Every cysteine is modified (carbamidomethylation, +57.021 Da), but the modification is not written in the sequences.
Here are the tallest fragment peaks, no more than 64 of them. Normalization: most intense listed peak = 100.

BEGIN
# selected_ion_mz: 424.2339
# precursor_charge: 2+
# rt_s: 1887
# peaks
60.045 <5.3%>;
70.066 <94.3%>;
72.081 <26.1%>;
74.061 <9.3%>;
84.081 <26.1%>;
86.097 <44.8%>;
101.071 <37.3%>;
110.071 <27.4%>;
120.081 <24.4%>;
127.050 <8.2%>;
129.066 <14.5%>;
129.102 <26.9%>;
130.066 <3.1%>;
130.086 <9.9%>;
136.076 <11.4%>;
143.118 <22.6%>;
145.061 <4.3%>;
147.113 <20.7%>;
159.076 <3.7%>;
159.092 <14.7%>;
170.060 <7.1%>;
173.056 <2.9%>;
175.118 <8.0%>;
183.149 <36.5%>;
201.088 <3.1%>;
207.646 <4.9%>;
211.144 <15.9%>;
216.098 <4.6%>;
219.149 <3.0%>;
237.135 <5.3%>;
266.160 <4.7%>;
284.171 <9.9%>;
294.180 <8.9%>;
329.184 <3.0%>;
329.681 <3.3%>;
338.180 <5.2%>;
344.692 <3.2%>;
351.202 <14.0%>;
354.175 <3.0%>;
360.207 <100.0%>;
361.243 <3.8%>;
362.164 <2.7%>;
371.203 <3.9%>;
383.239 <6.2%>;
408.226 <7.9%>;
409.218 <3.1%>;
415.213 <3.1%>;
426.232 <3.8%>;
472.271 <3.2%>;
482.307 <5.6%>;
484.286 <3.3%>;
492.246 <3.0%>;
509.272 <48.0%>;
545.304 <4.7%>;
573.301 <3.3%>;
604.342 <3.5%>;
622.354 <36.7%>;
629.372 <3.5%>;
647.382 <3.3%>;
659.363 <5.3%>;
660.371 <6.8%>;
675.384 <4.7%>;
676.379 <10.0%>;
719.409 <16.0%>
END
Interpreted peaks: 147.113 is y1; 294.180 is y2; 408.226 is y3; 509.272 is y4; 622.354 is y5; 719.409 is y6; 360.207 is y6(2+); 129.066 is b2; 129.102 is y1-18; 130.086 is y1-17; 492.246 is y4-17; 604.342 is y5-18; 351.202 is y6-18(2+); 101.071 is a2; 183.149 is int(PL-28); 211.144 is int(PL); 216.098 is int(TN); 329.184 is int(LTN); 426.232 is int(PLTN); 573.301 is int(PLTNF); 70.066 is imm(P); 74.061 is imm(T); 84.081 is imm(K-17); 86.097 is imm(L/I); 120.081 is imm(F)
Candidates:
1. GAPLTNFK [good, 90%]
Modified residues: none
Cleavages seen: 6 of 7
Precursor neutral mass: 846.453 Da

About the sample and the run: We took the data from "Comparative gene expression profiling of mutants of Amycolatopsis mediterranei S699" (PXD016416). Species sampled: Amycolatopsis mediterranei S699. The sample: material: cells. Enzyme: trypsin. Instrument for these spectra: Q Exactive.